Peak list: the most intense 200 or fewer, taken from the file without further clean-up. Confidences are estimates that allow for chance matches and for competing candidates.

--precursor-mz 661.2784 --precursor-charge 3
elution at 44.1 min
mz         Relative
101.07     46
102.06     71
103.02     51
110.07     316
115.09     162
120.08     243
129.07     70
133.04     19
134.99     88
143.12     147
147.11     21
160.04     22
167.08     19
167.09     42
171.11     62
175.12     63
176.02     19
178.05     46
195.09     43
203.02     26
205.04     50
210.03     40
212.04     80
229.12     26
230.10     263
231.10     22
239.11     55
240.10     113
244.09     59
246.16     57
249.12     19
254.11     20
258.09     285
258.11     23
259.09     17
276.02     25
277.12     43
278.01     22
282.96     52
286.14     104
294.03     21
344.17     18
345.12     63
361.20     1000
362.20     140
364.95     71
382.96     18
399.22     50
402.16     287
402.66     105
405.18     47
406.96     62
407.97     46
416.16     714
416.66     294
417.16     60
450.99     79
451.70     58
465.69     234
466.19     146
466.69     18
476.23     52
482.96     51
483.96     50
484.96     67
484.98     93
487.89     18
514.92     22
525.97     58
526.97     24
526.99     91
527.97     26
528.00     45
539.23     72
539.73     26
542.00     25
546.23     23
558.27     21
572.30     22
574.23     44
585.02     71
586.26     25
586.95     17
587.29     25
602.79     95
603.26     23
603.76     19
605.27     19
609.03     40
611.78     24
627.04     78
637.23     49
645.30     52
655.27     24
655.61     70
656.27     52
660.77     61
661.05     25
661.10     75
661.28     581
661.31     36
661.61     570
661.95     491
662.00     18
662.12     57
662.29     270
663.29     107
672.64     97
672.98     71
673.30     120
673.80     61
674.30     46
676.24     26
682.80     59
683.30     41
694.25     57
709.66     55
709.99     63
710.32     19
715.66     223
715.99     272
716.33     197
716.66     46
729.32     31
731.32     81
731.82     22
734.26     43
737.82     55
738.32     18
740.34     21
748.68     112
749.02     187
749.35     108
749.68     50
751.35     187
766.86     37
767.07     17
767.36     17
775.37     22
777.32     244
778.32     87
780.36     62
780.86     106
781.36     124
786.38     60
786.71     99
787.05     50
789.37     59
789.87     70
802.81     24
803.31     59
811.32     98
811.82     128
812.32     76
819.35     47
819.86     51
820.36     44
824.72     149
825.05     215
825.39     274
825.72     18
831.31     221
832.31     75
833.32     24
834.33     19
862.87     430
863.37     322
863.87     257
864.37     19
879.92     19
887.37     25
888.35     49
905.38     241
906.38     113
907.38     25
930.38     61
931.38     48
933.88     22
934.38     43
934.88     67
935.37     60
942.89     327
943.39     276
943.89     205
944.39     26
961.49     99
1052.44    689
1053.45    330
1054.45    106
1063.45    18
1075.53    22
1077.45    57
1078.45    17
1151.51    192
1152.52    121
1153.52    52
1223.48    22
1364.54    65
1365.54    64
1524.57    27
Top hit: PC[Carbamidomethyl]SYEGHVFQDGEDWR
Reliability: 99%
PTMs: carbamidomethylation on C2 | Chemical formula: C86H116N24O29S | Explained intensity: 60% | Cleavages seen: 14 of 15 | Protein: Extracellular matrix organizing protein FRAS1 (FRAS1, Q86XX4) | Residues: 158-173 | Protein's organism: Homo sapiens | Precursor neutral mass: 1980.813 Da
Peak assignments:
175.12	y1
361.20	y2
476.23	y3
605.27	y4
777.32	y6
905.38	y7
1052.44	y8
1151.51	y9
673.30	y11^2+
737.82	y12^2+
819.35	y13^2+
862.87	y14^2+
942.89	y15^2+
258.09	b2
345.12	b3
637.23	b5
694.25	b6
831.31	b7
416.16	b7^2+
930.38	b8
465.69	b8^2+
1077.45	b9
539.23	b9^2+
603.26	b10^2+
811.32	b14^2+
344.17	y2-NH3
887.37	y7-H2O
888.35	y7-NH3
933.88	y15-H2O^2+
934.38	y15-NH3^2+
676.24	b6-H2O
802.81	b14-NH3^2+
230.10	a2
803.31	a7
655.27	parent-H2O^3+
655.61	parent-NH3^3+
661.28	parent^3+
167.09	internal-GH-CO
195.09	internal-GH
244.09	internal-QD
101.07	imm. Q
102.06	imm. E
110.07	imm. H
120.08	imm. F
133.04	imm. C(cam)
231.10	a2 13C
259.09	b2 13C
362.20	y2 13C
416.66	b7^2+ 13C
417.16	b7^2+ 13C2
466.19	b8^2+ 13C
466.69	b8^2+ 13C2
539.73	b9^2+ 13C
603.76	b10^2+ 13C
661.61	parent^3+ 13C
661.95	parent^3+ 13C2
673.80	y11^2+ 13C
674.30	y11^2+ 13C2
738.32	y12^2+ 13C
778.32	y6 13C
811.82	b14^2+ 13C
812.32	b14^2+ 13C2
819.86	y13^2+ 13C
820.36	y13^2+ 13C2
832.31	b7 13C
833.32	b7 13C2
834.33	b7 13C3
863.37	y14^2+ 13C
863.87	y14^2+ 13C2
864.37	y14^2+ 13C3
906.38	y7 13C
907.38	y7 13C2
931.38	b8 13C
934.88	y15-NH3^2+ 13C
935.37	y15-NH3^2+ 13C2
943.39	y15^2+ 13C
943.89	y15^2+ 13C2
944.39	y15^2+ 13C3
1053.45	y8 13C
1054.45	y8 13C2
1078.45	b9 13C
1152.52	y9 13C
1153.52	y9 13C2

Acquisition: The specimen is from Homo sapiens. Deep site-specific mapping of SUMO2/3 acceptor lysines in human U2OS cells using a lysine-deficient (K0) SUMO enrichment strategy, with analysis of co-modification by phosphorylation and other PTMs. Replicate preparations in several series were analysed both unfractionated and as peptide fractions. Experimental condition: strain: U2OS; material: cells; method: Q Exactive HF; fraction: F1. Cleaved with trypsin. Note that fragmentation was by HCD.